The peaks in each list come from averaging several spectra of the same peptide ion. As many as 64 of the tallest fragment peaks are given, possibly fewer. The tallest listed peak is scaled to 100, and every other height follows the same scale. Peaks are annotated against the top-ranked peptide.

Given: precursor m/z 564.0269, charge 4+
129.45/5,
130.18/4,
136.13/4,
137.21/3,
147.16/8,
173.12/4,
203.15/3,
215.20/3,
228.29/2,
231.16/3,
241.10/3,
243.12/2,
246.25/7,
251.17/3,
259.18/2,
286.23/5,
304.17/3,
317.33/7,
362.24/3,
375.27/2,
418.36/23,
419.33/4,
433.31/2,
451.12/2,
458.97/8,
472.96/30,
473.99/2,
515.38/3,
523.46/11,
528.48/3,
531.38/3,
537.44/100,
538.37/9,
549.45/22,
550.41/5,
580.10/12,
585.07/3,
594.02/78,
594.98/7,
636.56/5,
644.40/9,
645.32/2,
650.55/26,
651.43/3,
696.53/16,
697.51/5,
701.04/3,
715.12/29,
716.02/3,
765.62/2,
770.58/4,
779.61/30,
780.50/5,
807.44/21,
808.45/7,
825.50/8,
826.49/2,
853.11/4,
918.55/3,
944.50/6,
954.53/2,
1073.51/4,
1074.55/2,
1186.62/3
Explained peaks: {"537.44": "b9++", "594.02": "b10++", "472.96": "b8++", "779.61": "b13++", "715.12": "b12++ or y12-H2O++", "650.55": "b11++", "418.36": "y4+", "549.45": "y5+", "807.44": "b7+", "696.53": "y6+", "644.40": "b6+", "825.50": "y7+", "147.16": "y1+", "246.25": "y2+", "317.33": "y3+", "944.50": "b8+", "550.41": "y5+ isotope", "697.51": "y6+ isotope", "1073.51": "b9+", "853.11": "b14++", "419.33": "y4+ isotope", "136.13": "imm(Y)", "130.18": "y1-NH3+", "515.38": "b5+", "531.38": "y5-H2O+", "1186.62": "b10+", "918.55": "b15++", "645.32": "b6+ isotope", "826.49": "y7+ isotope", "954.53": "y8+", "1074.55": "b9+ isotope"}
Sequence: RATGEEYHELLEEFMTAVK (very high)
Formula: C99H153N25O33S; Theoretical neutral mass: 2252.0783 Da; Explained intensity: 77%; Backbone bonds with an ion: 14 of 18; Residues the ladder does not order: R1-E5

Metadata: This sample is of Zea mays origin. The data were collected using HCD fragmentation. MS2 resolution: low (0.5 m/z tolerance).